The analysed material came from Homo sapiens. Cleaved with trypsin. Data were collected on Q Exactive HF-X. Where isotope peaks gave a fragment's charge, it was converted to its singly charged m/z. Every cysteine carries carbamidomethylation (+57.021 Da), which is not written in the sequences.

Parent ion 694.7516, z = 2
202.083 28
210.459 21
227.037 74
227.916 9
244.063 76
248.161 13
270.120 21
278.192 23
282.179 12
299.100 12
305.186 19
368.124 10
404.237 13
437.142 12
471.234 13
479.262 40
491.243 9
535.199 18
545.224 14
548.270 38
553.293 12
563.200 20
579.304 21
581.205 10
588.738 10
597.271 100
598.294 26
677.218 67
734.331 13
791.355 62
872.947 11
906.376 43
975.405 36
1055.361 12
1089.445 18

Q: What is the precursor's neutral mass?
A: The expression (m/z − 1.00728) × 2 evaluates to 1387.489 Da.

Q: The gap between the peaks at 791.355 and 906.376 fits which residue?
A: They sit 115.021 apart, and that matches aspartate (D) (residue mass 115.027).

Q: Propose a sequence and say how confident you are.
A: NSNS[Phospho]DGGEGGEGTK
Certainty: confident

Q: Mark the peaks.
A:
b2 202.083
y2 248.161
b3-NH3 299.100
y3 305.186
y5 491.243
y12-H3PO4++ 545.224
y6 548.270
y13-H3PO4++ 588.738
y8 734.331
y9 791.355
y10 906.376
y11-H3PO4 975.405
y11-H2O 1055.361
y12-H3PO4 1089.445

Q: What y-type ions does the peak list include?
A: y2, y3, y5, y6, y8, y9 and y10.

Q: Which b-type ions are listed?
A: b2.